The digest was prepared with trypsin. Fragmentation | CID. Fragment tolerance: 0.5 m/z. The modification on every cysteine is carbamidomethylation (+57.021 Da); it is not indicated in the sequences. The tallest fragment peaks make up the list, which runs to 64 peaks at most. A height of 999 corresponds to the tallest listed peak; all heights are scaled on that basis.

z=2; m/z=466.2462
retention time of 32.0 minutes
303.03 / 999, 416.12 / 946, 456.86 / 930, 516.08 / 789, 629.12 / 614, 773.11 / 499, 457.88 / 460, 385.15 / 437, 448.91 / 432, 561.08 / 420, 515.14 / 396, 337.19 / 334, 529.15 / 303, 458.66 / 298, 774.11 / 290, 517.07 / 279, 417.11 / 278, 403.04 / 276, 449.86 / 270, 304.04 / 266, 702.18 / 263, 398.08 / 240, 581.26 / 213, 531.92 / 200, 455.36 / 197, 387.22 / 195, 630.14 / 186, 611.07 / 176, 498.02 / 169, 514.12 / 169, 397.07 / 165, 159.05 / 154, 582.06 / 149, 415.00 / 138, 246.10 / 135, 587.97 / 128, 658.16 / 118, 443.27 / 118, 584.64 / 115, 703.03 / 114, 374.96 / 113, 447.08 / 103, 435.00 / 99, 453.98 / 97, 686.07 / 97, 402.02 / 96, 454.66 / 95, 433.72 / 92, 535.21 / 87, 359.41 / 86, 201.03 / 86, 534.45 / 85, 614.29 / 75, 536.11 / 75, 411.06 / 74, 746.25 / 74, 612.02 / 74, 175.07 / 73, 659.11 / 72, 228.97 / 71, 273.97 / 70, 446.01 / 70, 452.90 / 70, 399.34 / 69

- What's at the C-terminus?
  R, that is, arginine.

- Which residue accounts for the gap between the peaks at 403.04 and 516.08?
  Difference 113.04, in line with leucine or isoleucine (L/I) (residue mass 113.08).

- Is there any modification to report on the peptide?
  None to report.

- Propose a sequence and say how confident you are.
  SADELLGAR
How sure: very strong, 99%

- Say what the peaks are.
  y1	175.07
y2	246.10
y3	303.03
y4	416.12
y5	529.15
y7	773.11
y7++	387.22
b2	159.05
b3	273.97
b4	403.04
b5	516.08
b6	629.12
y2-NH3	228.97
b5-H2O	498.02
y6 or a7	658.16
parent-H2O++	456.86
y4 13C	417.11
b5 13C	517.07
b6 13C	630.14
y7 13C	774.11

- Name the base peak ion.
  Identity of m/z 303.03: y3 - the last 3 residues (GAR), charge 1+.

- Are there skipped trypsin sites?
  No missed sites.

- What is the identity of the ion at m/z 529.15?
  mz=529.15; ion=y5; description=the last 5 residues (LLGAR), charge 1+